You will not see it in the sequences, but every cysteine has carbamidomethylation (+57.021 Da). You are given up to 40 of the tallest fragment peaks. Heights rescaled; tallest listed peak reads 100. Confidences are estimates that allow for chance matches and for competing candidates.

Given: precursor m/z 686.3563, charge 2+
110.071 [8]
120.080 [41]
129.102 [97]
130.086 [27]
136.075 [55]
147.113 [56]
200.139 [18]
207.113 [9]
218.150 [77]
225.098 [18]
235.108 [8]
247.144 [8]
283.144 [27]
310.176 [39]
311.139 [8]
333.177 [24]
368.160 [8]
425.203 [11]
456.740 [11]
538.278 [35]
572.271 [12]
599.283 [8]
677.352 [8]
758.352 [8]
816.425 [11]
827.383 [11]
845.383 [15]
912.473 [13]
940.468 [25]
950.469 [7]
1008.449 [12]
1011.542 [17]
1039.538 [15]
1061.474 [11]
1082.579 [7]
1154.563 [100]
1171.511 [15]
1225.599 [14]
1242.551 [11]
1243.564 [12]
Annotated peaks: [(147.113, "y1"), (218.150, "y2"), (333.177, "y3"), (235.108, "b2"), (538.278, "b4"), (827.383, "b6"), (940.468, "b7"), (1039.538, "b8"), (1154.563, "b9"), (1225.599, "b10"), (129.102, "y1-H2O"), (130.086, "y1-NH3"), (200.139, "y2-H2O"), (816.425, "y7-H2O"), (207.113, "a2"), (912.473, "a7"), (1011.542, "a8"), (677.352, "precursor-H2O^2"), (120.080, "F immonium")]
Call: FSFRW[Oxidation]SLVDAK, probability 75%; or anything else, probability 25%
Observed mass: 1370.698 Da

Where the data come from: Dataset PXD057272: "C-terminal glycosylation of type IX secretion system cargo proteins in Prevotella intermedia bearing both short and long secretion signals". Taxonomy: Prevotella intermedia ATCC 25611 = DSM 20706. Digested with trypsin. Note that the instrument was Orbitrap Fusion Lumos.